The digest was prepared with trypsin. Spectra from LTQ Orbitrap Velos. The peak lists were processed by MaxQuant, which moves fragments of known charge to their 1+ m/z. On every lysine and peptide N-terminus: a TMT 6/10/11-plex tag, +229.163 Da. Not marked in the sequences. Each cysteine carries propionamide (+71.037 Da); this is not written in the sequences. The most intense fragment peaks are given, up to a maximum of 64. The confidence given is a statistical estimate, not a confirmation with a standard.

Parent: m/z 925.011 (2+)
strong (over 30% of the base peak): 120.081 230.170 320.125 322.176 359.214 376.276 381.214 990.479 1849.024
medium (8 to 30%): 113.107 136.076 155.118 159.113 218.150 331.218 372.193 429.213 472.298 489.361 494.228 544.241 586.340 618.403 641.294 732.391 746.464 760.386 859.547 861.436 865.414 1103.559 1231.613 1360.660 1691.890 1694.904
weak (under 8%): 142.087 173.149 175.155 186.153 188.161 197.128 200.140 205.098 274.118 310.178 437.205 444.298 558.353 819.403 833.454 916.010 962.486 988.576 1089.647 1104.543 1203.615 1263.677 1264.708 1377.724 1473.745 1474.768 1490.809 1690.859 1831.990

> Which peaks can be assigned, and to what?
376.276  y1
489.361  y2
618.403  y3
746.464  y4
859.547  y5
1089.647  y7
1263.677  y8
1377.724  y9
1490.809  y10
359.214  b1
472.298  b2
586.340  b3
760.386  b4
861.436  b5
990.479  b6
1103.559  b7
1231.613  b8
1360.660  b9
1473.745  b10
331.218  a1
444.298  a2
732.391  a4
962.486  a6
916.010  prec-H2O²⁺
1849.024  prec
230.170  cleaved tag

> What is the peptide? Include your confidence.
* ELNCTELQELK: confident, 99%